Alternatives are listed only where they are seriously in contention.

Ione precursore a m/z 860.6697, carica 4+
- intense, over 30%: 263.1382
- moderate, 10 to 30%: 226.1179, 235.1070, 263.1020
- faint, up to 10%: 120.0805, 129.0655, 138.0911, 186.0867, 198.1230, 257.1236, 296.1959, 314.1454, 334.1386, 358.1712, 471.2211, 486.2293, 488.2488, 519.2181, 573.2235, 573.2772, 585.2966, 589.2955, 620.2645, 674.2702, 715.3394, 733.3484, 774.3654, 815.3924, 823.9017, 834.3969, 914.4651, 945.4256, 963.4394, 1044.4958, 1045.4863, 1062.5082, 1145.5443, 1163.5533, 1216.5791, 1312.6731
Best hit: DFAGQTLTEVTAGQQVFLSTAITNNQDTPQPF, probability 0.90
Modifications: none | Formula: C151H231N39O53 | Error: -2.4 ppm | Explained intensity: 88% | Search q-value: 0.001 | Protein: Uncharacterized protein (NVIE_016740, A0A060HS03) | Measured neutral mass: 3438.650 Da | Termini: one end was not made by the enzyme | Stretches of unproven order: D1-F2, G4-Q5, A12-D27, P29-Q30, P31-F32
Assignments: 120.0805 -> imm. F; 129.0655 -> internal AG; 186.0867 -> internal GQ; 198.1230 -> internal PQ-CO; 226.1179 -> internal PQ; 235.1070 -> a2; 257.1236 -> internal QQ; 263.1020 -> b2; 263.1382 -> y2; 314.1454 -> internal GQQ; 334.1386 -> b3; 358.1712 -> internal AGQT; 471.2211 -> y4-NH3; 488.2488 -> y4; 519.2181 -> b5; 589.2955 -> y5; 620.2645 -> b6; 715.3394 -> b7-H2O; 733.3484 -> b7; 834.3969 -> b8; 945.4256 -> b9-H2O; 963.4394 -> b9; 1044.4958 -> b10-H2O; 1045.4863 -> b10-NH3; 1062.5082 -> b10; 1145.5443 -> b11-H2O; 1163.5533 -> b11; 1216.5791 -> b12-H2O

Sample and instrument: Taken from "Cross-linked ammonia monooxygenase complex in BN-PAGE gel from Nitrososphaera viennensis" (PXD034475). Taxon: Nitrososphaera viennensis EN76. Sample details: strain: EN76; material: membrane protein complex (ammonia monooxygenase band); treatment: DSSO cross-linking; medium: freshwater medium with ammonium chloride and pyruvate, continuous culture; extract: DDM membrane extract, BN-PAGE band 7. The proteins were cleaved with trypsin. Tandem mass spectra were obtained on Q Exactive HF by means of HCD fragmentation.